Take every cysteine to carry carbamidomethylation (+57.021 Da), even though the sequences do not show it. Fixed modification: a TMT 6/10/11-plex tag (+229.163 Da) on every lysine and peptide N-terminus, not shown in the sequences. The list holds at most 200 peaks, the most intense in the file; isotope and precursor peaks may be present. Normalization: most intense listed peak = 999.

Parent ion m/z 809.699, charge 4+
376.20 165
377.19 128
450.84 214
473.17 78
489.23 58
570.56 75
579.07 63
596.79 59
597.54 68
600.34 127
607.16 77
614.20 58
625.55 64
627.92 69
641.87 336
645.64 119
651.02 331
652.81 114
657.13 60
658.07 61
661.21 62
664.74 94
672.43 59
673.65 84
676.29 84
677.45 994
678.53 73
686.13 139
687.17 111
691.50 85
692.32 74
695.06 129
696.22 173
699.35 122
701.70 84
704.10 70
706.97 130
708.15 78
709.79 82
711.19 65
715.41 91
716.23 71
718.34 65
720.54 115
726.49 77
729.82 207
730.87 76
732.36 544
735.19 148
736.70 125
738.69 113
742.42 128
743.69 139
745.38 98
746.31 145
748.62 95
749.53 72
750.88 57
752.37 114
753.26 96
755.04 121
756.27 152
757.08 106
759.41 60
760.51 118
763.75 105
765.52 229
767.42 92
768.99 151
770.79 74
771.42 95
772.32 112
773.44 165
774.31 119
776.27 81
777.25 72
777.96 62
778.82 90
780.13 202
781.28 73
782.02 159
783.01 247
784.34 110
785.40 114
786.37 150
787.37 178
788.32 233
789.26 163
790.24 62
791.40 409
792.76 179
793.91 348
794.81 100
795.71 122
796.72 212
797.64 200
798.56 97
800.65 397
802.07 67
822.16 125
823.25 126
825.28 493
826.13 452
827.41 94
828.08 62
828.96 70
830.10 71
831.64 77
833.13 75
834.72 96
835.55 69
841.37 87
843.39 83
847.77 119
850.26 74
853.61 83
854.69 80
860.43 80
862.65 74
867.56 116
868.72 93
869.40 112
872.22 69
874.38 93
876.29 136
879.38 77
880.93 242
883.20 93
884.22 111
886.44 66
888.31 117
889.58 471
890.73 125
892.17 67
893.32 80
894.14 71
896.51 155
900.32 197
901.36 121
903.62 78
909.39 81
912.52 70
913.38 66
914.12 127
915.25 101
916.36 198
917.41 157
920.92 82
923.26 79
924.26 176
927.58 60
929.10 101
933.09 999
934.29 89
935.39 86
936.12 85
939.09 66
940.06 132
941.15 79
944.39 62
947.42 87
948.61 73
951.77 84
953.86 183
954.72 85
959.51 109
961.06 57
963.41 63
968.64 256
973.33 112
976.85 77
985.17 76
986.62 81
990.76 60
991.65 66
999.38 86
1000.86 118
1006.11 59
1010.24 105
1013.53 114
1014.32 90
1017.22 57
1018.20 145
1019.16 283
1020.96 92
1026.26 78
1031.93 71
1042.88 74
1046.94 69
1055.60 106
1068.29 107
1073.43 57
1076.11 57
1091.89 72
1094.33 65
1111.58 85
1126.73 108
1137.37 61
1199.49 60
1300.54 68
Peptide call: LNMQAILDATASQGEPIQELLVTHGK, probability 90%
PTMs: only the fixed ones
Matched intensity: 17%
Bonds covered: 9 of 25
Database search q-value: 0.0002
Protein match: Zinc finger MYND domain-containing protein 10 (ZMYND10, A0A8D0KFS8)
Organism: Sus scrofa
Stretches of unproven order: L1-A5, D8-A9, G14-E15, P16-G25
Fragment annotation:
mz,ion
376.20,y_1 +K
732.36,y_11++
825.28,y_13++ +GE
889.58,y_14++ +Q
933.09,y_15++ +S
968.64,y_16++ +A
1019.16,y_17++ +T
787.37,b_5
1013.53,b_7 +IL
651.02,b_10++ +DAT
793.91,b_13++ +ASQ

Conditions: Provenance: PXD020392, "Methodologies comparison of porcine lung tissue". Sample from Sus scrofa domesticus. Sample details: material: lung tissue; tmt mix: control and hydrogen sulfide inhalation lung samples; fraction: fraction 4. The digesting enzyme was trypsin. Spectra were recorded on Orbitrap Fusion Lumos using CID fragmentation. Low-resolution MS/MS; allow 0.5 m/z on fragment masses.